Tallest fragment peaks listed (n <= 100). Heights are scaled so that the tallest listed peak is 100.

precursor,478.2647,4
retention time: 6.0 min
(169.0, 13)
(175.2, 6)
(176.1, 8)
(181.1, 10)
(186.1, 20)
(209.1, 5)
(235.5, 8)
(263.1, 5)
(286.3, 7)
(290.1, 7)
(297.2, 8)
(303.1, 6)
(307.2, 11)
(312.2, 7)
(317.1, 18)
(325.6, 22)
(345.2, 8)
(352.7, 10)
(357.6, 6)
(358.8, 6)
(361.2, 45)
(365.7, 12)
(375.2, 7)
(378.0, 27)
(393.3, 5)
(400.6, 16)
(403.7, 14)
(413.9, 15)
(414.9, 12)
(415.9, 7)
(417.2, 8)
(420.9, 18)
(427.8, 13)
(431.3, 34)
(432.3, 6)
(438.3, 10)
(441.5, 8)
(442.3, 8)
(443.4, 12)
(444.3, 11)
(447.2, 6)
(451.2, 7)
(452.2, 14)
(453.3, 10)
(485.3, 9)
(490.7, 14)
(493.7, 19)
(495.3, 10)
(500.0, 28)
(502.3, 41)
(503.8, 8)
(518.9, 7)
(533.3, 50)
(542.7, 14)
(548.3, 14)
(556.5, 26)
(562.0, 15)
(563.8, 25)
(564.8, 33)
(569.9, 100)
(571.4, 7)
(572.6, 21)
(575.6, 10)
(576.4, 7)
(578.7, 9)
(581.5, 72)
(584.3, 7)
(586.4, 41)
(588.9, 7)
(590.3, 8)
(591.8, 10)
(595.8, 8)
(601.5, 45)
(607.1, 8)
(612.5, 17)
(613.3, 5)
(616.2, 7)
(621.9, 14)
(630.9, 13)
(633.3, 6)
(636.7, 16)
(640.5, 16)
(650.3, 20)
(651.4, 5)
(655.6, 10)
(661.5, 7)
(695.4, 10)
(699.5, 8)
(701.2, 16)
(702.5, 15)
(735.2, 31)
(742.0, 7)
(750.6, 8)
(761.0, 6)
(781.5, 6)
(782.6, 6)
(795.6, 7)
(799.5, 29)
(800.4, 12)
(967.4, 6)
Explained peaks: 175.2 (y1 +R), 303.1 (y2 +Q), 431.3 (y3 +Q), 502.3 (y4 +A), 601.5 (y5 +V), 702.5 (y6 +T), 799.5 (y7 +P), 581.5 (y10++ +SFK), 630.9 (y11++ +V), 699.5 (y12++ +H), 735.2 (y13++ +A), 533.3 (y14+++ +K), 186.1 (b2 +GQ), 442.3 (b4 +QK), 650.3 (b6 +AH), 556.5 (b10++), 655.6 (b12++ +PT), 781.5 (y7-H2O), 297.2 (b3-NH3), 495.3 (b5-H2O), 633.3 (b6-NH3), 485.3 (y4-NH3 or a5), 432.3 (y3 M+1), 651.4 (b6 M+1), 800.4 (y7 M+1)
Possible peptides:
#1 GQQKAHVSFKPTVAQQR: high
Monoisotopic mass: 1909.0282 Da | Error: +0.8 ppm | Backbone bonds with an ion: 13 of 16 | Organism: Homo sapiens | Stretches of unproven order: G1-Q2, S8-K10

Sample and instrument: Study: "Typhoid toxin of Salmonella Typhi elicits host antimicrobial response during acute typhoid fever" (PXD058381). Species: Homo sapiens. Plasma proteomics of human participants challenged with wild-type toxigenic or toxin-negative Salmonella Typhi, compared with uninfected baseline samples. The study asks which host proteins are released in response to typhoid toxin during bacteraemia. Sample conditions: material: blood plasma, immunodepleted of 14 abundant proteins. Protease for the digest: trypsin. MS2 spectra: CID, acquired on LTQ Orbitrap Elite. MS2 resolution: low (0.5 m/z tolerance).